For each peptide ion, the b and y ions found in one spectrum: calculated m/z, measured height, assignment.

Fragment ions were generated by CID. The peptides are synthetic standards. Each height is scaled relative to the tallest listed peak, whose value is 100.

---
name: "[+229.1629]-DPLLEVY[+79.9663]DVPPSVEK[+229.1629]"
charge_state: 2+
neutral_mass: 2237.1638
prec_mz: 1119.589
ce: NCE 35
productMz: [345.197,376.276,442.250,505.318,555.334,604.387,668.418,691.419,788.472,797.461,885.524,896.529,898.968,947.494,984.593,1099.620,1139.559,1254.586,1342.649,1353.654,1441.718,1450.707,1683.844,1796.928,1862.903,1893.981]
abundance: [8,6,1,5,8,3,14,5,10,18,100,12,1,2,37,4,3,34,7,49,6,2,3,2,1,10]
annotation: ["b(1)","y(1)","b(2)","y(2)","b(3)","y(3)","b(4)","y(4)","y(5)","b(5)","y(6)","b(6)","y(13)²⁺","y(14)²⁺","y(7)","y(8)","b(7)","b(8)","y(9)","b(9)","y(10)","b(10)","y(12)","y(13)","b(14)","y(14)"]

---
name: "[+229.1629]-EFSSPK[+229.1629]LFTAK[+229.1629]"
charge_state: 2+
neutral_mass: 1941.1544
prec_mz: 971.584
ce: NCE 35
productMz: [359.213,376.276,447.313,506.281,548.361,567.832,593.313,624.374,631.915,675.431,680.345,695.429,718.948,748.432,777.398,783.950,792.482,808.513,1134.656,1165.771,1247.740,1262.824,1349.856,1394.808,1436.888,1495.856,1566.893,1583.956]
abundance: [23,28,22,11,18,5,29,6,56,18,31,22,25,11,3,23,100,13,12,3,8,36,20,6,8,11,3,10]
annotation: ["b(1)","y(1)","y(2)","b(2)","y(3)","b(6)²⁺","b(3)","b(7)²⁺","y(7)²⁺","y(8)²⁺","b(4)","y(4)","y(9)²⁺","b(9)²⁺","b(5)","b(10)²⁺","y(10)²⁺","y(5)","b(6)","y(6)","b(7)","y(7)","y(8)","b(8)","y(9)","b(9)","b(10)","y(10)"]

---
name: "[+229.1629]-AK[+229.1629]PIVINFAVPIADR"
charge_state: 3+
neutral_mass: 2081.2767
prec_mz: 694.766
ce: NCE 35
productMz: [286.164,290.146,301.207,329.736,361.183,378.263,434.805,474.267,484.339,501.772,540.881,558.314,571.320,597.902,607.848,658.465,664.390,670.388,671.437,706.955,741.425,756.489,805.016,861.558,868.602,888.494,891.546,897.076,954.590,967.670,1002.537,1080.755,1115.621,1194.797,1214.689,1412.903,1424.826,1511.971]
abundance: [2,1,4,12,3,3,54,3,76,2,49,1,92,100,1,13,2,33,98,79,48,93,4,4,6,29,10,1,12,14,37,7,18,2,6,2,5,5]
annotation: ["y(5)²⁺","y(2)","b(1)","b(2)²⁺","y(3)","b(3)²⁺","b(4)²⁺","y(4)","b(5)²⁺","y(9)²⁺","b(6)²⁺","y(10)²⁺","y(5)","b(7)²⁺","y(11)²⁺","b(2)","y(12)²⁺","y(6)","b(8)²⁺","b(9)²⁺","y(7)","b(10)²⁺","b(11)²⁺","b(12)²⁺","b(4)","y(8)","y(14)²⁺","b(13)²⁺","b(14)²⁺","b(5)","y(9)","b(6)","y(10)","b(7)","y(11)","b(9)","y(13)","b(10)"]

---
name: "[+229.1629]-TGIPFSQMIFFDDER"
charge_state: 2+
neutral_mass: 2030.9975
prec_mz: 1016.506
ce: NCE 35
productMz: [304.162,331.218,388.239,419.188,501.323,534.215,598.376,681.284,717.822,745.445,766.348,828.352,832.477,851.401,941.436,960.535,1072.477,1091.576,1200.535,1204.660,1287.567,1351.728,1434.636,1498.797,1531.689,1613.823,1644.773,1701.794,1728.850,1857.893]
abundance: [15,5,24,9,45,2,1,5,3,7,2,14,4,1,7,8,7,13,3,17,10,9,4,4,100,14,2,8,27,5]
annotation: ["y(2)","b(1)","b(2)","y(3)","b(3)","y(4)","b(4)","y(5)","y(11)²⁺","b(5)","y(12)²⁺","y(6)","b(6)","y(14)²⁺","y(7)","b(7)","y(8)","b(8)","y(9)","b(9)","y(10)","b(10)","y(11)","b(11)","y(12)","b(12)","y(13)","y(14)","b(13)","b(14)"]

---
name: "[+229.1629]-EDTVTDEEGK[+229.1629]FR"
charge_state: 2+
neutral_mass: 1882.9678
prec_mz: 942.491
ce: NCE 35
productMz: [322.187,359.213,474.240,497.780,555.293,575.287,605.817,655.351,674.356,679.445,705.875,736.467,763.388,775.404,781.901,855.435,865.509,890.430,994.552,1019.473,1109.579,1148.516,1205.537,1210.627,1309.695,1410.743,1525.770,1562.795,1709.863]
abundance: [2,8,44,6,1,13,2,3,14,3,45,45,19,7,5,16,33,100,95,17,11,25,2,24,9,37,9,3,8]
annotation: ["y(2)","b(1)","b(2)","y(6)²⁺","y(7)²⁺","b(3)","y(8)²⁺","y(9)²⁺","b(4)","y(3)","y(10)²⁺","y(4)","y(11)²⁺","b(5)","b(10)²⁺","b(11)²⁺","y(5)","b(6)","y(6)","b(7)","y(7)","b(8)","b(9)","y(8)","y(9)","y(10)","y(11)","b(10)","b(11)"]

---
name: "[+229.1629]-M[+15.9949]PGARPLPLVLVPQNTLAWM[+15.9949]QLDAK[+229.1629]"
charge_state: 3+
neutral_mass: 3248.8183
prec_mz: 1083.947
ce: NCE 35
productMz: [376.276,377.206,447.313,562.340,589.849,602.317,639.384,660.863,675.424,695.926,745.460,758.418,768.408,793.986,803.482,832.437,855.471,858.016,880.964,915.037,930.498,950.518,965.561,968.555,987.040,1022.103,1057.621,1065.608,1136.597,1141.643,1150.661,1178.692,1207.634,1224.179,1277.760,1288.208,1320.718,1324.762,1344.750,1390.844,1402.264,1421.766,1437.317,1437.782,1489.913,1535.809,1663.868,1760.920]
abundance: [9,5,25,15,4,1,16,1,11,34,100,3,3,4,18,1,1,5,56,9,5,23,19,5,3,18,32,6,35,1,23,3,30,15,6,5,10,3,11,8,29,6,5,27,57,5,3,37]
annotation: ["y(1)","b(1)","y(2)","y(3)","b(9)²⁺","b(4)","b(10)²⁺","y(9)²⁺","y(4)","b(11)²⁺","b(12)²⁺","b(5)","y(11)²⁺","b(13)²⁺","y(5)","y(12)²⁺","b(6)","b(14)²⁺","y(13)²⁺","b(15)²⁺","y(14)²⁺","y(6)","b(16)²⁺","b(7)","y(15)²⁺","b(17)²⁺","b(18)²⁺","b(8)","y(7)","y(18)²⁺","b(19)²⁺","b(9)","y(8)","b(20)²⁺","b(10)","b(21)²⁺","y(9)","y(21)²⁺","b(22)²⁺","b(11)","b(23)²⁺","y(10)","y(24)²⁺","b(24)²⁺","b(12)","y(11)","y(12)","y(13)"]

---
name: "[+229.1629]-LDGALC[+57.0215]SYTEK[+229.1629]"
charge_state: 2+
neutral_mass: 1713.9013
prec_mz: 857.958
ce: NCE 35
productMz: [343.254,376.276,458.281,505.318,515.303,586.340,606.366,699.424,769.429,859.455,946.487,1016.492,1109.550,1129.576,1200.613,1210.598,1257.635,1339.640,1372.662]
abundance: [14,32,92,13,15,41,24,31,23,2,11,43,10,28,9,6,100,20,25]
annotation: ["b(1)","y(1)","b(2)","y(2)","b(3)","b(4)","y(3)","b(5)","y(4)","b(6)","b(7)","y(6)","b(8)","y(7)","y(8)","b(9)","y(9)","b(10)","y(10)"]

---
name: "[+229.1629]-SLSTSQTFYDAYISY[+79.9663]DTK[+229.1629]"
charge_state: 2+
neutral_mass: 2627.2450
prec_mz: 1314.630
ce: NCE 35
productMz: [376.276,430.286,477.323,517.318,592.350,618.366,705.398,774.347,833.457,835.380,847.881,898.405,922.412,934.504,962.434,1005.950,1035.496,1056.474,1081.573,1099.990,1156.532,1198.559,1244.636,1269.597,1359.663,1384.624,1430.700,1547.687,1593.763,1694.755,1706.848,1793.880,1795.803]
abundance: [9,4,30,4,4,7,6,2,13,8,2,3,25,13,2,6,17,4,21,10,5,27,30,100,60,20,23,18,23,13,20,5,11]
annotation: ["y(1)","b(2)","y(2)","b(3)","y(3)","b(4)","b(5)","y(10)²⁺","b(6)","y(4)","y(11)²⁺","y(12)²⁺","y(5)","b(7)","y(13)²⁺","y(14)²⁺","y(6)","y(15)²⁺","b(8)","y(16)²⁺","y(17)²⁺","y(7)","b(9)","y(8)","b(10)","y(9)","b(11)","y(10)","b(12)","y(11)","b(13)","b(14)","y(12)"]

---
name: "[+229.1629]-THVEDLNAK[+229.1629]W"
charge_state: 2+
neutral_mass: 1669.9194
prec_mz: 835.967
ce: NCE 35
productMz: [331.218,468.277,488.277,519.775,555.293,562.355,567.345,633.392,670.862,696.388,733.922,747.435,811.415,860.519,924.499,975.546,1038.542,1104.589,1109.579,1203.657,1340.716]
abundance: [9,15,1,1,1,12,16,10,12,21,100,15,67,54,10,21,10,31,8,16,14]
annotation: ["b(1)","b(2)","y(6)²⁺","b(7)²⁺","b(8)²⁺","y(2)","b(3)","y(3)","y(9)²⁺","b(4)","b(9)²⁺","y(4)","b(5)","y(5)","b(6)","y(6)","b(7)","y(7)","b(8)","y(8)","y(9)"]

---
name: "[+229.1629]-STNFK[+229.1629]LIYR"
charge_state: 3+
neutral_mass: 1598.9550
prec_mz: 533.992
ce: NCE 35
productMz: [175.119,317.202,338.182,418.250,451.266,461.308,518.813,564.350,575.355,591.863,631.897,642.387,679.361,713.429]
abundance: [12,4,3,3,3,2,40,4,60,5,100,10,2,79]
annotation: ["y(1)","b(1)","y(2)","b(2)","y(3)","y(5)²⁺","b(5)²⁺","y(4)","b(6)²⁺","y(7)²⁺","b(7)²⁺","y(8)²⁺","b(4)","b(8)²⁺"]

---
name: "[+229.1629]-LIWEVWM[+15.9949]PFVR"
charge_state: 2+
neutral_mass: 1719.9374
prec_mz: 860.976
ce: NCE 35
productMz: [274.187,343.254,421.256,456.338,475.749,518.309,633.310,642.418,665.344,689.852,771.460,851.423,870.529,950.492,1056.608,1079.534,1203.643,1265.614,1378.698,1447.765,1546.833]
abundance: [1,81,1,92,2,45,2,37,13,1,100,14,60,29,42,23,48,46,24,2,4]
annotation: ["y(2)","b(1)","y(3)","b(2)","y(7)²⁺","y(4)","y(9)²⁺","b(3)","y(5)","y(10)²⁺","b(4)","y(6)","b(5)","y(7)","b(6)","y(8)","b(7)","y(9)","y(10)","b(9)","b(10)"]

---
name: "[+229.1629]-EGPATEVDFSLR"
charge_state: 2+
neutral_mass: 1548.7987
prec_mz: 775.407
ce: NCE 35
productMz: [359.213,375.235,416.234,522.303,584.324,637.330,685.372,736.399,814.414,865.441,913.483,966.489,1028.510,1037.526,1134.579,1175.578,1191.600,1262.610,1375.694]
abundance: [15,2,8,100,8,4,5,14,19,3,9,4,98,1,9,7,20,4,5]
annotation: ["b(1)","y(3)","b(2)","y(4)","b(4)","y(5)","b(5)","y(6)","b(6)","y(7)","b(7)","y(8)","b(8)","y(9)","y(10)","b(9)","y(11)","b(10)","b(11)"]